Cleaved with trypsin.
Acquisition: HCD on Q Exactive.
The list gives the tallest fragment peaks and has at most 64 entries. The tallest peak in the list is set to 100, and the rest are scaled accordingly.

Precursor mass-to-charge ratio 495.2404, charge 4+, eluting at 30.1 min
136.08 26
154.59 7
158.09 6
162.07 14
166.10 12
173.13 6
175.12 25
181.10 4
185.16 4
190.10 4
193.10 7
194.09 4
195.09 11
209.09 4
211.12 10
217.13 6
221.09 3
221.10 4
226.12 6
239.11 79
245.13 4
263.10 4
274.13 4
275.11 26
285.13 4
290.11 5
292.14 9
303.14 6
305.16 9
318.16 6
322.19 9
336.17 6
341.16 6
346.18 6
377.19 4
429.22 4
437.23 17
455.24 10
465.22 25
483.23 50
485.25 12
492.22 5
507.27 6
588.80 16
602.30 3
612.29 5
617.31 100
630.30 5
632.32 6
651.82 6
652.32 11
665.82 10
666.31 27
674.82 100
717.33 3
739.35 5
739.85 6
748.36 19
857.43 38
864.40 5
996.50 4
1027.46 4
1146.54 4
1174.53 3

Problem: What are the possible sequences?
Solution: HTPFFN[+0.9840]GYRPQFYFR, 99%

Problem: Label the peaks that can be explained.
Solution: 136.08 -> Imm-Y | 158.09 -> y1-NH3 | 175.12 -> y1 | 193.10 -> int. GY-CO | 211.12 -> a2 | 217.13 -> int. PF-CO | 221.09 -> int. GY | 221.10 -> b2-H2O | 226.12 -> int. PQ | 239.11 -> b2 | 245.13 -> int. PF | 263.10 -> int. FN[+0.9840] | 305.16 -> y2-NH3 | 318.16 -> b3-H2O | 322.19 -> y2 | 336.17 -> b3 | 346.18 -> int. TPF | 377.19 -> int. GYR | 429.22 -> y6++ | 455.24 -> a4 | 465.22 -> b4-H2O | 483.23 -> b4 | 485.25 -> y3 | 492.22 -> int. N[+0.9840]GYR | 507.27 -> y7++ | 588.80 -> y8++ | 612.29 -> b5-H2O | 617.31 -> y9++ | 630.30 -> b5 | 632.32 -> y4 | 666.31 -> y10-NH3++ | 674.82 -> y10++ | 739.85 -> y11-NH3++ | 748.36 -> y11++ | 857.43 -> y6 | 996.50 -> y7-NH3

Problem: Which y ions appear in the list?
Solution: y1, y2, y3, y4, y6, y7, y8, y9, y10 and y11.

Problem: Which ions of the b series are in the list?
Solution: b2, b3, b4 and b5.